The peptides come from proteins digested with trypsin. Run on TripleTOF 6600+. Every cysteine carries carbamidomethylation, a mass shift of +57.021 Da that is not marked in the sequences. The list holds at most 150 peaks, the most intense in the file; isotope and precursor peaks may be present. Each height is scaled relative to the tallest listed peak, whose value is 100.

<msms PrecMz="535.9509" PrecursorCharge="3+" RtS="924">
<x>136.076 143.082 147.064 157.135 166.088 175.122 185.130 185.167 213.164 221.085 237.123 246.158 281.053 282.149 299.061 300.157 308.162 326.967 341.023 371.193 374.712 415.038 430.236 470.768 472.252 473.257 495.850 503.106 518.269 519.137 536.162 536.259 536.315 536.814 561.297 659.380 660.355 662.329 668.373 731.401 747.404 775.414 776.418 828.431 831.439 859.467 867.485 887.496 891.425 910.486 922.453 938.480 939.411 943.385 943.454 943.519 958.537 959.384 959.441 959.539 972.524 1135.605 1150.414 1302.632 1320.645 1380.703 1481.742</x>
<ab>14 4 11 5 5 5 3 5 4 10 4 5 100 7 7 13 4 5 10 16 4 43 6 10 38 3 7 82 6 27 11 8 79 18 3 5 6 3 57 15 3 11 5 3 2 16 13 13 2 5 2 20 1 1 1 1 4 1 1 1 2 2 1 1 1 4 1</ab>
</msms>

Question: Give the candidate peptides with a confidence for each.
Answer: IIDRNYYPVPEAR
Estimated probability: 99%

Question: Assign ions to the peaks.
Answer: y(1)+ at 175.122 | y(2)+ at 246.158 | y(4)+ at 472.252 | y(6)+ at 668.373 | y(7)+ at 831.439 | b(6)+ at 775.414 | b(7)+ at 938.480 | b(8)++ at 518.269 | a(7)+ at 910.486 | immonium Y at 136.076 | y(4)+ isotope at 473.257 | b(6)+ isotope at 776.418

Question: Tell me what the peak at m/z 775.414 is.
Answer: m/z 775.414 is assigned as b(6)+, that is, the first 6 residues (IIDRNY), charge 1+.

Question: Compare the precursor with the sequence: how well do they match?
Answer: Compared with the calculated m/z (535.9510), the error amounts to -0.1 ppm.